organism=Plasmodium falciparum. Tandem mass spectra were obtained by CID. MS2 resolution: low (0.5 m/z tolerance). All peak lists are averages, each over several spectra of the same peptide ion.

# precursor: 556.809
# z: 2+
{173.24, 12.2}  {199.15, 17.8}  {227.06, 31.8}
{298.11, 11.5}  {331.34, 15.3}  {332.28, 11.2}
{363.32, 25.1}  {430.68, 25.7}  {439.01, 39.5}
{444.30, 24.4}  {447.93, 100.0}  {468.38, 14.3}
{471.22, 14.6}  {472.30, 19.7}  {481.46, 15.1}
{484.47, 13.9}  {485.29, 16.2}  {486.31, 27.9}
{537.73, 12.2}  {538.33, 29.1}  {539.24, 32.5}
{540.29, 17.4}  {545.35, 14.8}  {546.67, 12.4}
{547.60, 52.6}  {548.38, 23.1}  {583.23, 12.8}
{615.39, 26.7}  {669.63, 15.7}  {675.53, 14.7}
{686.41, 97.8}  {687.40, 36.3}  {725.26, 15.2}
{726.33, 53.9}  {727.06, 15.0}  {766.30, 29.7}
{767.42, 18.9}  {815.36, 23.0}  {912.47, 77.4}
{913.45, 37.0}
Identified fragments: a2 173.24 | b3 298.11 | y3 331.34 | y4 468.38 | prec-H2O++ 547.60 | y5 615.39 | y6 686.41 | y6 M+1 687.40 | y7 815.36 | y8 912.47 | y8 M+1 913.45
Peptide call: SLPEAFHLAK (high, 99%)
Modified residues: none | Calculated monoisotopic mass: 1111.6026 Da | Intensity explained: 37% | Backbone bonds with an ion: 6 of 9